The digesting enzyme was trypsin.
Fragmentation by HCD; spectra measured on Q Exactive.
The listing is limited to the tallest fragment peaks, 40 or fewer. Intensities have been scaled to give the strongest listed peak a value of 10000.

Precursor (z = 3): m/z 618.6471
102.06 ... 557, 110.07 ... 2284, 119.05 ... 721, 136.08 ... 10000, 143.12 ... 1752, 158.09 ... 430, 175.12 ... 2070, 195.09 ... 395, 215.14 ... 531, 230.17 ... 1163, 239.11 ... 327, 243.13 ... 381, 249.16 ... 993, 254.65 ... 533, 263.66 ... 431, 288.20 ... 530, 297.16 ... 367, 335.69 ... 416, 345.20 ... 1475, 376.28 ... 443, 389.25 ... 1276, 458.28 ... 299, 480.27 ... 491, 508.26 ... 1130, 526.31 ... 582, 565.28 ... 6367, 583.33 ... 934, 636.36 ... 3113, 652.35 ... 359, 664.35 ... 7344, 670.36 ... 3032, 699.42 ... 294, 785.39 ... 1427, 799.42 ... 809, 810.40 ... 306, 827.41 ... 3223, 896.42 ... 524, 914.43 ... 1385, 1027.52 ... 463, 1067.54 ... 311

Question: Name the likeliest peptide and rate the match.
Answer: [TMT6plex]-DYGVYLEDSGHTLR (99%)

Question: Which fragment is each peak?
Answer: 175.12 is y1 +R; 288.20 is y2 +L; 389.25 is y3 +T; 526.31 is y4 +H; 263.66 is y4++; 583.33 is y5 +G; 670.36 is y6 +S; 335.69 is y6++; 785.39 is y7 +D; 914.43 is y8 +E; 1027.52 is y9 +L; 345.20 is b1 +[TMT6plex]-D; 508.26 is b2 +Y; 565.28 is b3 +G; 664.35 is b4 +V; 827.41 is b5 +Y; 158.09 is y1-NH3; 254.65 is y4-H2O++; 652.35 is y6-H2O; 896.42 is y8-H2O; 480.27 is a2; 636.36 is a4; 799.42 is a5; 195.09 is int GH; 215.14 is int TL; 239.11 is int HT; 243.13 is int LE; 102.06 is E immonium; 110.07 is H immonium; 136.08 is Y immonium; 230.17 is intact tag